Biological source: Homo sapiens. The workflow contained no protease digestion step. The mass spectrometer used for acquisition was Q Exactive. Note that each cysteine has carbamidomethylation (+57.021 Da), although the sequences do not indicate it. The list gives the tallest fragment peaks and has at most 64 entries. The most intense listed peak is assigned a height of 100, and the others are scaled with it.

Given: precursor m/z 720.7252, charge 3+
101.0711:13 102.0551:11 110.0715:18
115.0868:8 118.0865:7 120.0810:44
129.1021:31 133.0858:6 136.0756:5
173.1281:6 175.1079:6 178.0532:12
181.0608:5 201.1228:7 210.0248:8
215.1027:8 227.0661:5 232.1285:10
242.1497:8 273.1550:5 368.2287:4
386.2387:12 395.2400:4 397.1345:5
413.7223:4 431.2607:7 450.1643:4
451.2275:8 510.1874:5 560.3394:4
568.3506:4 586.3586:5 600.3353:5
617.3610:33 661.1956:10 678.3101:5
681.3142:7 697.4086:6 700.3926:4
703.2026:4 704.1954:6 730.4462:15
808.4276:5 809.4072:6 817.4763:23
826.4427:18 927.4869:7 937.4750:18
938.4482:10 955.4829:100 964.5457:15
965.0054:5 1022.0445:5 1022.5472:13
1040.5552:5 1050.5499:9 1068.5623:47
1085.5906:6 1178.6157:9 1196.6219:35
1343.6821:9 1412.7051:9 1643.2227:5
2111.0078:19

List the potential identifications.
1. QIRGLEEELQFSLGSKINV: 0.99

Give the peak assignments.
- 118.09: y(1)
- 232.13: y(2)
- 560.34: y(5)
- 617.36: y(6)
- 730.45: y(7)
- 817.48: y(8)
- 964.55: y(9)
- 242.15: b(2)
- 568.35: b(5)
- 826.44: b(7)
- 413.72: b(7)++
- 955.48: b(8)
- 1068.56: b(9)
- 1196.62: b(10)
- 1343.68: b(11)
- 1022.04: b(18)++
- 215.10: y(2)-NH3
- 600.34: y(6)-NH3
- 808.43: b(7)-H2O
- 809.41: b(7)-NH3
- 937.48: b(8)-H2O
- 938.45: b(8)-NH3
- 1050.55: b(9)-H2O
- 1178.62: b(10)-H2O
- 1412.71: b(12)-H2O
- 101.07: a(1)
- 927.49: a(8)
- 173.13: internal SL-CO
- 201.12: internal SL
- 273.16: internal GSK
- 386.24: internal LGSK
- 102.06: imm E
- 120.08: imm F